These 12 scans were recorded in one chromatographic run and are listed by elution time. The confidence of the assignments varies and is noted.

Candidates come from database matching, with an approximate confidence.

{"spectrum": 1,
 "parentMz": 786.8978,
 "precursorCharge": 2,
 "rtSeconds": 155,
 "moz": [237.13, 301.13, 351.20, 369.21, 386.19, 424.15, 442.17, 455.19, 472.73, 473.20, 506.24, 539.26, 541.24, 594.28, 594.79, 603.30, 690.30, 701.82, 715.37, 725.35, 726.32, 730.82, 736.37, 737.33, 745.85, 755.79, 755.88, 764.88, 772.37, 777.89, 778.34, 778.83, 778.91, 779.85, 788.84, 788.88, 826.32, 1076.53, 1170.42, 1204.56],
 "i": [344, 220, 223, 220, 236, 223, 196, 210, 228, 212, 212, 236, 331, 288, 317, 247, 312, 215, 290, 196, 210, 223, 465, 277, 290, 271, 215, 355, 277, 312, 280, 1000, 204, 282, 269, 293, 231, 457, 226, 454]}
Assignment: TPAVQPQHSHESVR
Estimated probability: 0.60
Assignments:
m/z 351.20: b4-H2O
m/z 369.21: b4
m/z 594.28: y10-NH3²⁺
m/z 594.79: y10-NH3²⁺+i
m/z 736.37: y13²⁺
m/z 777.89: p-H2O²⁺
m/z 1076.53: y9
m/z 1204.56: y10

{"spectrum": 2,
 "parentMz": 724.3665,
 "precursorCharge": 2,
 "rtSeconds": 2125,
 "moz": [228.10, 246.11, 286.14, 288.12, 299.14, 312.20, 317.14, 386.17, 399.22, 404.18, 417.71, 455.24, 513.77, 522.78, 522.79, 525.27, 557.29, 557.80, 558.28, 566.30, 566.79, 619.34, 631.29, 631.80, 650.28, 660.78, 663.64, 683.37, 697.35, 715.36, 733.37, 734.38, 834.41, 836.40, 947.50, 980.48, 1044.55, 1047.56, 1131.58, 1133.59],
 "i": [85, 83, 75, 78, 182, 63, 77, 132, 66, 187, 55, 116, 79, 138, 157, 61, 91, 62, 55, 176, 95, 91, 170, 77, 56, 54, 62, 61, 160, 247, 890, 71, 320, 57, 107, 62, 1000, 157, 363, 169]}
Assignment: SASASPLTPC(+71.04)SVTR
Estimated probability: 0.90
Assignments:
m/z 246.11: b3
m/z 299.14: b4-H2O
m/z 317.14: b4
m/z 386.17: b5-H2O
m/z 399.22: int(SPLT)
m/z 404.18: b5
m/z 417.71: y7²⁺
m/z 513.77: y9-H2O²⁺
m/z 522.78: y9²⁺
m/z 557.29: y10-H2O²⁺
m/z 566.30: y10²⁺
m/z 697.35: b8-H2O
m/z 715.36: b8
m/z 733.37: y6
m/z 834.41: y7
m/z 947.50: y8
m/z 1044.55: y9
m/z 1131.58: y10

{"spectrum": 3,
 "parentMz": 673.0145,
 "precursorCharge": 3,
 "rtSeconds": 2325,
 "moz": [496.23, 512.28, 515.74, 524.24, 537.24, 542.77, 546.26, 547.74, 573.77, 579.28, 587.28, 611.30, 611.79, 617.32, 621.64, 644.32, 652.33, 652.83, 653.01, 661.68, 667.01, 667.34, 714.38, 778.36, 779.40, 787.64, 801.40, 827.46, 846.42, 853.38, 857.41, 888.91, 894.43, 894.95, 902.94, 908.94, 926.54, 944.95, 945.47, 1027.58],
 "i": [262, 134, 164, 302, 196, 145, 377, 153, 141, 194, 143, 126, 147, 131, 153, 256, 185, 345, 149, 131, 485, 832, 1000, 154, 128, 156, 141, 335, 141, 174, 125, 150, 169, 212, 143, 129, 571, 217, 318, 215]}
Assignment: KTC(+71.04)AYTNHTVLPEALER
Estimated probability: 0.99
Assignments:
m/z 537.24: b9-H2O²⁺
m/z 546.26: b9²⁺
m/z 587.28: b10-NH3²⁺
m/z 617.32: y5
m/z 652.33: b11²⁺
m/z 667.01: p-H2O³⁺
m/z 667.34: p-NH3³⁺
m/z 714.38: y6
m/z 827.46: y7
m/z 853.38: b7
m/z 894.43: y15²⁺
m/z 926.54: y8
m/z 944.95: y16²⁺
m/z 1027.58: y9

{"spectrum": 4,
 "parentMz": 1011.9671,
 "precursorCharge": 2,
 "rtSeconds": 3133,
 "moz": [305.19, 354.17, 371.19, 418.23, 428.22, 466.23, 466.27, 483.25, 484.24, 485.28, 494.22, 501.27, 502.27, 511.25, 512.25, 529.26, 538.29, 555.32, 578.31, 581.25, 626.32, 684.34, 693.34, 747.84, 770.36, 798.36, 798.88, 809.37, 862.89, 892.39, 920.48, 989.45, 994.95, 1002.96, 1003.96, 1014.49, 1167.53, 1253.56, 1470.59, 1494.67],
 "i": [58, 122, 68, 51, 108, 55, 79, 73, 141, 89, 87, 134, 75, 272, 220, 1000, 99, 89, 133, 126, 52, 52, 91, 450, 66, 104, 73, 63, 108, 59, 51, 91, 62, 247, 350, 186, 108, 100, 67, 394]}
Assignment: ALDQTPGSSMDNLDSSVTGK
Estimated probability: 0.90
Assignments:
m/z 305.19: y3
m/z 428.22: b4
m/z 501.27: a5
m/z 511.25: b5-H2O
m/z 529.26: b5
m/z 578.31: y6
m/z 626.32: b6
m/z 693.34: y7
m/z 747.84: y15²⁺
m/z 770.36: b8
m/z 798.36: y16²⁺
m/z 920.48: y9
m/z 1002.96: p-H2O²⁺
m/z 1253.56: y12
m/z 1494.67: y15

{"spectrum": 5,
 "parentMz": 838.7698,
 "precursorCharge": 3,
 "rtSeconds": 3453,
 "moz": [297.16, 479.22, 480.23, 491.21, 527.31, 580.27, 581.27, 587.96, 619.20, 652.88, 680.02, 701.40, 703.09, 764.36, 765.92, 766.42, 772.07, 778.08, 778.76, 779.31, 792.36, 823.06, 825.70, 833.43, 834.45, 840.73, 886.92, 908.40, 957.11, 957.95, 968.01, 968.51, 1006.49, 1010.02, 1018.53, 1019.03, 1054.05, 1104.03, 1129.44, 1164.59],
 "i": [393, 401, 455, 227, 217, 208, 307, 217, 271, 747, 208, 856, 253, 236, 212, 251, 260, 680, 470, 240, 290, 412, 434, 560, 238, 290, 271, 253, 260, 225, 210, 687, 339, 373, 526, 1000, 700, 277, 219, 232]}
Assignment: (-17.03)-QAPQATSGLM(+15.99)EPPGPSTPIVQRPR
Estimated probability: 0.90
Assignments:
m/z 479.22: b5
m/z 527.31: y9²⁺
m/z 580.27: b6
m/z 652.88: y12²⁺
m/z 701.40: y13²⁺
m/z 765.92: y14²⁺
m/z 766.42: y14²⁺+i
m/z 968.01: y18²⁺
m/z 1010.02: y19-NH3²⁺
m/z 1018.53: y19²⁺
m/z 1019.03: y19²⁺+i
m/z 1054.05: y20²⁺

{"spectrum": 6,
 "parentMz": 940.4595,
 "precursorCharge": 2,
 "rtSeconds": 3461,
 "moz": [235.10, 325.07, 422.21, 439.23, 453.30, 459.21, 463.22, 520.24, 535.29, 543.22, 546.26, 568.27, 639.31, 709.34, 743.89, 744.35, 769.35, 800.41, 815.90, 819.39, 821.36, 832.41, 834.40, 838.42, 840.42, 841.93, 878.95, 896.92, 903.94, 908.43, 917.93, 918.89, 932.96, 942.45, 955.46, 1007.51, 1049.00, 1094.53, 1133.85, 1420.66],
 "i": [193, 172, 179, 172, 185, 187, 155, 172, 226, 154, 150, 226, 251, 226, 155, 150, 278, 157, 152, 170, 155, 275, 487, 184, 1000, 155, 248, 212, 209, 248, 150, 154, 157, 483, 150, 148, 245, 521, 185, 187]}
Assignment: EAPLNNFSVAQC(+71.04)QLM(+15.99)K
Estimated probability: 0.90
Assignments:
m/z 439.23: int(PLNN)
m/z 535.29: y4
m/z 639.31: b6
m/z 709.34: y5
m/z 769.35: b7-NH3
m/z 840.42: y14²⁺
m/z 908.43: y7
m/z 955.46: b9-NH3
m/z 1007.51: y8
m/z 1094.53: y9

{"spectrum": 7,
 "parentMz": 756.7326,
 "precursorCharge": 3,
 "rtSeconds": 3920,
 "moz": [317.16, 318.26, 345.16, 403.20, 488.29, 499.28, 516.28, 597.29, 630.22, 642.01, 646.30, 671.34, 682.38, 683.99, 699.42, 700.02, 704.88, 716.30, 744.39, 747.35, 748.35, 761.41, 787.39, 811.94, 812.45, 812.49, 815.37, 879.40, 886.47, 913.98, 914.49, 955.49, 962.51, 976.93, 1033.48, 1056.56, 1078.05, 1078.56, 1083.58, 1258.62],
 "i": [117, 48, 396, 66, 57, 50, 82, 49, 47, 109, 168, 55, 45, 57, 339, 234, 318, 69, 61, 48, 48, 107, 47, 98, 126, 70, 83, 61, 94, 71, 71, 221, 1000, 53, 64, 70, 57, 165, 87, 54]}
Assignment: LGC(+71.04)PGFTLPEVKPNPVEGGASK
Estimated probability: 0.90
Assignments:
m/z 317.16: a3
m/z 345.16: b3
m/z 403.20: int(PGFT)
m/z 516.28: int(PGFTL)
m/z 642.01: y19³⁺
m/z 646.30: b6
m/z 700.02: y20³⁺
m/z 704.88: y14²⁺
m/z 744.39: y8
m/z 747.35: b7
m/z 761.41: y15²⁺
m/z 811.94: y16²⁺
m/z 812.45: y16²⁺+i
m/z 913.98: y18²⁺
m/z 955.49: y10
m/z 962.51: y19²⁺
m/z 1078.05: y21²⁺
m/z 1083.58: y11

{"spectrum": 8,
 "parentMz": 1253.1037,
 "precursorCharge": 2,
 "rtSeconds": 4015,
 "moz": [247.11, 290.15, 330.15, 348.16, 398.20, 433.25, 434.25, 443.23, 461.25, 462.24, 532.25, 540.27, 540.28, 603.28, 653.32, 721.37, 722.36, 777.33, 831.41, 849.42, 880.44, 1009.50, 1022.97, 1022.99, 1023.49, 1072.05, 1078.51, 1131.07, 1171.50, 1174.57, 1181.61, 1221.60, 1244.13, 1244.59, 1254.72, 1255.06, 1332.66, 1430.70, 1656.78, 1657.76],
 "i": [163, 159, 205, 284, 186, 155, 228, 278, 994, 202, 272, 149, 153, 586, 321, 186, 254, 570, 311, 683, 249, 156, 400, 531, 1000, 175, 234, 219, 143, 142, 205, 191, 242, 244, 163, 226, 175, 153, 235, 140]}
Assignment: VM(+15.99)TIPYQPMPASSPVIC(+71.04)AGGQDR
Estimated probability: 0.99
Assignments:
m/z 247.11: b2
m/z 290.15: y2
m/z 330.15: b3-H2O
m/z 348.16: b3
m/z 433.25: a4
m/z 443.23: b4-H2O
m/z 461.25: b4
m/z 532.25: y5
m/z 540.28: b5-H2O
m/z 603.28: y6
m/z 721.37: b6
m/z 777.33: y7
m/z 831.41: b7-H2O
m/z 849.42: b7
m/z 1022.99: y19²⁺
m/z 1023.49: y19²⁺+i
m/z 1174.57: b10
m/z 1181.61: b11-CH4SO
m/z 1244.13: p-H2O²⁺
m/z 1244.59: p-NH3²⁺
m/z 1332.66: b12
m/z 1656.78: y16

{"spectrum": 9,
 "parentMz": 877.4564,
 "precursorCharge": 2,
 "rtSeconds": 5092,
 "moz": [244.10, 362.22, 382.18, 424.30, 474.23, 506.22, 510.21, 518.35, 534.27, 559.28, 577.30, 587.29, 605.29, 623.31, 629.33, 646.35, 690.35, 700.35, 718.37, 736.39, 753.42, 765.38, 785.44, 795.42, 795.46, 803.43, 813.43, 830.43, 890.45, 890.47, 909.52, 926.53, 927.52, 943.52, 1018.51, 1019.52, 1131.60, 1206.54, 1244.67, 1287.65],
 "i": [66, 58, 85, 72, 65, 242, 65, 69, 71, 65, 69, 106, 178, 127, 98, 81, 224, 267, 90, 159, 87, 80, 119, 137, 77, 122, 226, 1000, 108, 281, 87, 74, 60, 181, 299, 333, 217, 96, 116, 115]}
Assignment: SSSFTLLQSLAIEDSR
Estimated probability: 0.90
Assignments:
m/z 506.22: y4
m/z 510.21: b5
m/z 605.29: b6-H2O
m/z 623.31: b6
m/z 690.35: y6
m/z 718.37: b7-H2O
m/z 736.39: b7
m/z 803.43: y7
m/z 890.45: y8
m/z 1018.51: y9
m/z 1019.52: y9+i
m/z 1131.60: y10
m/z 1244.67: y11

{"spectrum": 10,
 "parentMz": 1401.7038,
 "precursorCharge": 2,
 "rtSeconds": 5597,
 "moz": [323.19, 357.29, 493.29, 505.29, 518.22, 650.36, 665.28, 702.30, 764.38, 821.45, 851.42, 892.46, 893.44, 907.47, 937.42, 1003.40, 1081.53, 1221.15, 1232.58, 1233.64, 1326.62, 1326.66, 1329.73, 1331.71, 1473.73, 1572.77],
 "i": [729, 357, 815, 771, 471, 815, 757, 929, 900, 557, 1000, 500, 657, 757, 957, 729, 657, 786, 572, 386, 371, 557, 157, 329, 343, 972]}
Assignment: SATLLYDQPLQVFTGSSSSSDLISGTK
Estimated probability: 0.90
Assignments:
m/z 764.38: b7
m/z 892.46: b8
m/z 907.47: y9
m/z 1081.53: y11
m/z 1326.62: y14
m/z 1329.73: b12
m/z 1473.73: y15
m/z 1572.77: y16

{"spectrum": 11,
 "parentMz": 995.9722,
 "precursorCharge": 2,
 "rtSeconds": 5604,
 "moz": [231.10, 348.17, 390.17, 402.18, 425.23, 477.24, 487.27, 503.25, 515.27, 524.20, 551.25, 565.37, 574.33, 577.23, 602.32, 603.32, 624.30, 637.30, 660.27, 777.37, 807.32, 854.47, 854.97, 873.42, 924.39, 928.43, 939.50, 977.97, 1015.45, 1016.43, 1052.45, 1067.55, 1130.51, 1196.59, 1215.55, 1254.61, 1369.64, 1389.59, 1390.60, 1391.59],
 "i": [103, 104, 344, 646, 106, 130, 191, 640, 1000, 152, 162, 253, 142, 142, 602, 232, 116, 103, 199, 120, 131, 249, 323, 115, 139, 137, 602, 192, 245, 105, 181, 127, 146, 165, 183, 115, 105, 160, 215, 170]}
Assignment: C(+71.04)LNLPLDVQEGDFQTEV
Estimated probability: 0.90
Assignments:
m/z 348.17: y3
m/z 402.18: b3
m/z 487.27: a4
m/z 515.27: b4
m/z 924.39: y8
m/z 939.50: b8
m/z 1052.45: y9
m/z 1067.55: b9
m/z 1196.59: b10

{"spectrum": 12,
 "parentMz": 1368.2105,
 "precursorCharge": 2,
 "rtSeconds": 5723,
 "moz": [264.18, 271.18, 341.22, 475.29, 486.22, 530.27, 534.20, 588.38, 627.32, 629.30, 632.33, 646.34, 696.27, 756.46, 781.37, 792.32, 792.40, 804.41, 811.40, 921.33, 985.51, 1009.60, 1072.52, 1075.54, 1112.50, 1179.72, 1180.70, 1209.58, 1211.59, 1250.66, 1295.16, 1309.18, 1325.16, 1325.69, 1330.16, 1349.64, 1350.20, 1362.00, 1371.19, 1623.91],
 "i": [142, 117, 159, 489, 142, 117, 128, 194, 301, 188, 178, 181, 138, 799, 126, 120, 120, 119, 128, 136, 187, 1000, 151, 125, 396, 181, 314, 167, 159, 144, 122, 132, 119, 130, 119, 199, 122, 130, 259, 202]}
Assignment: IVGYFVSGC(+71.04)DPSIM(+15.99)GIGPVPAISGALK
Estimated probability: 0.90
Assignments:
m/z 475.29: y5
m/z 588.38: y6
m/z 756.46: y8
m/z 985.51: y20²⁺
m/z 1009.60: y11
m/z 1112.50: b10
m/z 1179.72: y13
m/z 1209.58: b11
m/z 1623.91: y17

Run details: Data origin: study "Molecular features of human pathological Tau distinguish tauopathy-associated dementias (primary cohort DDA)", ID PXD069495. The biological source of the sample is Homo sapiens. Conditions of this sample: material: cerebral cortex; clinical group: chronic traumatic encephalopathy; extract: sarkosyl-insoluble fraction. Digestion enzyme: trypsin. Acquired on timsTOF Pro.